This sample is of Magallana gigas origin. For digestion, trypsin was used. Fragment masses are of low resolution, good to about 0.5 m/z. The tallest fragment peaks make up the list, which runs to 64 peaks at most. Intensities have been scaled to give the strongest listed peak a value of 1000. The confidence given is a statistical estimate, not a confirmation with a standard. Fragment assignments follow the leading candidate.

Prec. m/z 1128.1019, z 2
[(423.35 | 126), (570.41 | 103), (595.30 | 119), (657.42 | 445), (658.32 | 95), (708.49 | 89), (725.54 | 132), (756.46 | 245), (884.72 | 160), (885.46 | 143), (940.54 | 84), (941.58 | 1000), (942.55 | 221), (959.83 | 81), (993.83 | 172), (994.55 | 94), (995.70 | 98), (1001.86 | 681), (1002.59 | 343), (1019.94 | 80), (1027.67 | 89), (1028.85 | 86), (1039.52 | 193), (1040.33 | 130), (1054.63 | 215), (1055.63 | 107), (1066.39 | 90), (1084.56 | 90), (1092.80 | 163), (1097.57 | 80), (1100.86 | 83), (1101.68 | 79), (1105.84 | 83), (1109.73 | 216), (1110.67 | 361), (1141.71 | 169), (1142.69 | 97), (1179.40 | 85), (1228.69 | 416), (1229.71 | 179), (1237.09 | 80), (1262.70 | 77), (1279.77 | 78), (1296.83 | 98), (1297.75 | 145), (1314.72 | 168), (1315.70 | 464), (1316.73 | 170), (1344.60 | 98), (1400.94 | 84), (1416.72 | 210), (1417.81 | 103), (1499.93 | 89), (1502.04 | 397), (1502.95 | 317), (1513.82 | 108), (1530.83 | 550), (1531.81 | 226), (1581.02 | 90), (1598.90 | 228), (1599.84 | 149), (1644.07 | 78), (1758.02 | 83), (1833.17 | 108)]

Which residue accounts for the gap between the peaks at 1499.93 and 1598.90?
Delta = 98.97; match: valine (V) (residue mass 99.07).

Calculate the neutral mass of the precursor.
Taking the proton mass 1.00728 off the m/z and then multiplying by 2 gives 2254.189 Da.

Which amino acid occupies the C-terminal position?
It is lysine (K).

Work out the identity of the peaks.
- y3 +YIK, 423.35
- y4 +F, 570.41
- y5 +S, 657.42
- y6 +V, 756.46
- y8 +GQ, 941.58
- y9 +I, 1054.63
- y10 +S, 1141.71
- y11 +S, 1228.69
- y12 +S, 1315.70
- y13 +T, 1416.72
- y14 +N, 1530.83
- y15 +I, 1644.07
- y16 +N, 1758.02
- y18^2+ +LD, 993.83
- b7, 725.54
- b9 +NT, 940.54
- b10 +S, 1027.67
- b13 +SSI, 1314.72
- b15 +GQ, 1499.93
- b16 +V, 1598.90
- y14-NH3, 1513.82
- b6-NH3, 595.30
- b7-NH3, 708.49
- b11-NH3, 1097.57
- b13-NH3 or y12-H2O, 1297.75
- y5 13C, 658.32
- y8 13C, 942.55
- y9 13C, 1055.63
- y10 13C, 1142.69
- y11 13C, 1229.71
- y12 13C, 1316.73
- y13 13C, 1417.81
- y14 13C, 1531.81
- b16 13C, 1599.84

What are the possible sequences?
VVALDNINTSSSIGQVSFYIK
Posterior probability: 0.99
Not ruled out: none

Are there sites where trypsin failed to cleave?
Zero.

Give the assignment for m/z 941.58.
The ion at m/z 941.58 is y8, corresponding to the last 8 residues (GQVSFYIK), charge 1+.

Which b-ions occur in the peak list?
b7, b9, b10, b13, b15 and b16.

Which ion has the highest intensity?
That's y8 at m/z 941.58, in other words the last 8 residues (GQVSFYIK), charge 1+.